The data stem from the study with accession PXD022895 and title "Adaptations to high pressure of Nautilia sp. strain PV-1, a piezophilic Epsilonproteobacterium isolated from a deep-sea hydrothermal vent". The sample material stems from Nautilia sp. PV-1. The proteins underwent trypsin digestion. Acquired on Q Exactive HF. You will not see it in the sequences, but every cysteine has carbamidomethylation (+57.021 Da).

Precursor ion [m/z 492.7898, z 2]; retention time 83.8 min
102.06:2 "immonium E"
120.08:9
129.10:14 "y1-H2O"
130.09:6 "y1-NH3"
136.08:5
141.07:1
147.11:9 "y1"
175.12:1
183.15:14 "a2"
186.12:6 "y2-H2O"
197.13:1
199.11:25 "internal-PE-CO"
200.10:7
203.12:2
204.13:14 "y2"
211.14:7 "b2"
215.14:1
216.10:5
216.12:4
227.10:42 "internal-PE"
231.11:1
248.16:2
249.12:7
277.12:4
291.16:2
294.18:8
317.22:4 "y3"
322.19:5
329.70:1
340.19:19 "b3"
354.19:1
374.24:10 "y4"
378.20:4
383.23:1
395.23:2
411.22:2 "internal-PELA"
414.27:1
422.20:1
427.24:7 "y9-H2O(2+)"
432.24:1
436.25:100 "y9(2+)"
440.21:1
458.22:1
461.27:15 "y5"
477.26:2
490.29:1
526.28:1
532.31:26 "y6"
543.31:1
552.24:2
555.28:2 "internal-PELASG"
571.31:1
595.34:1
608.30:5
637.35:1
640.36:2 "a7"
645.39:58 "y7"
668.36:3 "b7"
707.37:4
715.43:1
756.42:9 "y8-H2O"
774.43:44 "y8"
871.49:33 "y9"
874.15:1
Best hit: IPELASGLGK (very strong, 99%)
Error: -0.1 ppm; Explained intensity: 82%; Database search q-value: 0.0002; Stretches of unproven order: none